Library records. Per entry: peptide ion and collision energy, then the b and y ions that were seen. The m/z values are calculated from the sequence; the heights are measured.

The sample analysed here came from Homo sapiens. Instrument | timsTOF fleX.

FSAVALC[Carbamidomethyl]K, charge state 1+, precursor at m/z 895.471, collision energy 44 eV
307.14 70 y2
405.21 68 b4
420.23 57 y3
491.26 47 y4
589.33 100 b6
590.33 59 y5
661.37 36 y6
749.37 84 b7

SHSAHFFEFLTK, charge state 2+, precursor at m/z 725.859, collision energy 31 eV
225.10 28 b2
361.24 62 y3
383.17 44 b4
508.31 14 y4
520.23 31 b5
667.29 36 b6
784.42 45 y6
931.49 31 y7
943.41 26 b8
1068.55 100 y8
1090.47 24 b9
1139.59 28 y9
1226.62 13 y10

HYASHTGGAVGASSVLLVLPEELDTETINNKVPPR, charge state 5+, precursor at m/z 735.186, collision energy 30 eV
369.22 41 y3
372.17 51 b3
441.70 48 b9 2+
468.29 74 y4
519.74 15 b11 2+
555.26 79 b12 2+
598.78 98 b13 2+
642.29 57 b14 2+
691.83 63 b15 2+
692.36 81 y12 2+
710.43 40 y6
748.37 63 b16 2+
804.91 100 b17 2+
813.43 35 y14 2+
824.47 33 y7
854.44 50 b18 2+
877.95 62 y15 2+
926.48 63 y16 2+
981.45 38 b10
983.02 51 y17 2+
1032.55 55 y18 2+
1038.61 25 y9
1089.09 55 y19 2+
1268.70 36 y11

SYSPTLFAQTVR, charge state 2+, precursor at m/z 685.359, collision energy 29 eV
251.10 59 b2
338.13 72 b3
503.29 100 y4
574.33 77 y5
649.32 86 b6
721.40 55 y6
834.48 49 y7
935.53 45 y8
1032.58 48 y9
1119.62 91 y10

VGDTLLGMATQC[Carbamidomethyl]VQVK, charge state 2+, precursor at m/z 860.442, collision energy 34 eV
374.24 100 y3
486.26 97 b5
599.34 72 b6
633.34 90 y5
656.36 94 b7
761.40 71 y6
787.40 31 b8
858.44 74 b9
862.45 38 y7
933.48 82 y8
1121.54 84 y10
1234.63 78 y11
1346.64 57 b13

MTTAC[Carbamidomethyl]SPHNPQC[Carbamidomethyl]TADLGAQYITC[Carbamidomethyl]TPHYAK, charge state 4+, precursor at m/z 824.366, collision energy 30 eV
358.69 90 y6 2+
405.18 61 b4
489.23 75 y8 2+
615.32 36 y5
627.30 100 y10 2+
652.24 46 b6
716.37 58 y6
779.32 88 b14 2+
893.37 86 b16 2+
955.46 53 y17 2+
977.45 42 y8
1102.96 52 b20 2+

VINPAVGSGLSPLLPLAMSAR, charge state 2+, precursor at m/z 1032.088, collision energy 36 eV
495.29 73 b5
535.27 69 y5
594.36 100 b6
745.40 56 y7
795.44 77 b9
858.49 13 y8
908.52 76 b10
995.55 63 b11
1068.62 55 y10
1155.66 49 y11

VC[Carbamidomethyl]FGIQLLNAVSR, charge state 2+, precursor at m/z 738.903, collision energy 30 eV
260.11 81 b2
432.26 85 y4
546.30 53 y5
659.38 79 y6
705.34 100 b6
818.42 84 b7
900.53 19 y8
1013.61 82 y9
1045.55 62 b9
1070.63 91 y10
1217.70 69 y11

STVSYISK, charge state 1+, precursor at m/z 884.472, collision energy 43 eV
347.23 58 y3
375.19 42 b4
510.29 29 y4
538.25 100 b5
651.33 35 b6

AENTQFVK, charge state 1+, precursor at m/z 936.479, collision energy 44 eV
393.25 83 y3
416.18 100 b4
521.31 63 y4
622.36 100 y5
691.30 84 b6
736.40 50 y6
790.37 81 b7

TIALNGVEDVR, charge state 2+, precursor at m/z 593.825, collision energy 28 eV
286.18 66 b3
389.21 66 y3
399.26 30 b4
513.30 61 b5
518.26 39 y4
674.35 74 y6
788.39 68 y7
901.47 41 y8
913.46 38 b9
972.51 100 y9